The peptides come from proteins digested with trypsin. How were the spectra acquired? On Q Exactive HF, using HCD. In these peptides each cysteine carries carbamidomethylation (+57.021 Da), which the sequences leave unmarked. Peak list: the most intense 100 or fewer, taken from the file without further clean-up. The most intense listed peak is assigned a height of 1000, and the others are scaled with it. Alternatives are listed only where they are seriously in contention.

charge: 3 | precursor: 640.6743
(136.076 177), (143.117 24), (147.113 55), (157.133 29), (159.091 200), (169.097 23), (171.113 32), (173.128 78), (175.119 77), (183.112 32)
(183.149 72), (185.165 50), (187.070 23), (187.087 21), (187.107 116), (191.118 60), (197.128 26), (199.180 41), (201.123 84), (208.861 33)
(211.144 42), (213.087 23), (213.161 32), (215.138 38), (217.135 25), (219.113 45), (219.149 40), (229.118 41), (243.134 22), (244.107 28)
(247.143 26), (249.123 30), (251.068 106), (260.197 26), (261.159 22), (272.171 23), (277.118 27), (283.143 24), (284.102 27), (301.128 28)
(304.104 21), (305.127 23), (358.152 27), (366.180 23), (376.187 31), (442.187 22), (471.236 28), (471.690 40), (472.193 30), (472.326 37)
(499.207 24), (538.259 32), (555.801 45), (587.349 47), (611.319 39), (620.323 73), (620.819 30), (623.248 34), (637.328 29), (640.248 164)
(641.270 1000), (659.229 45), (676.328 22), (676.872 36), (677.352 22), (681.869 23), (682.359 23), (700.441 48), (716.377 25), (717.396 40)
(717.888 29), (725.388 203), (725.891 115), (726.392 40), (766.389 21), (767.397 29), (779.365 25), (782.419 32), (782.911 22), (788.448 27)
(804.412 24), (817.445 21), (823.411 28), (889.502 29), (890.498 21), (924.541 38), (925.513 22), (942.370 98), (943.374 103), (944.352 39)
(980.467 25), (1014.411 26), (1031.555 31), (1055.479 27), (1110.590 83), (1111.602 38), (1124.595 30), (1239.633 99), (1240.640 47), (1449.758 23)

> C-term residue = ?
It is arginine (R).

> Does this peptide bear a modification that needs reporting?
No, none to report.

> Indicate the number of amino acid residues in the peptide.
Peptide length = 17 residues.

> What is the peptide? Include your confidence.
1. LGWNPIEGESHLDALLR | 90%

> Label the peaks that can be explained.
a2+ (143.117), immonium W (159.091), b2+ (171.113), y1+ (175.119), internal GWN (358.152), internal HLD (366.180), b4+ (471.236), y4+ (472.326), y10++ (555.801), y5+ (587.349), y11-H2O++ (611.319), y11++ (620.323), y11++ isotope (620.819), y12++ (676.872), y6+ (700.441), y13-H2O++ (716.377), y13++ (725.388), y13++ isotope (725.891), y13++ 2nd isotope (726.392), y14++ (782.419), y8+ (924.541), y10+ (1110.590), y10+ isotope (1111.602), y11+ (1239.633), y11+ isotope (1240.640), y13+ (1449.758)

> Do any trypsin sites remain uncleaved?
Missed cleavages: none.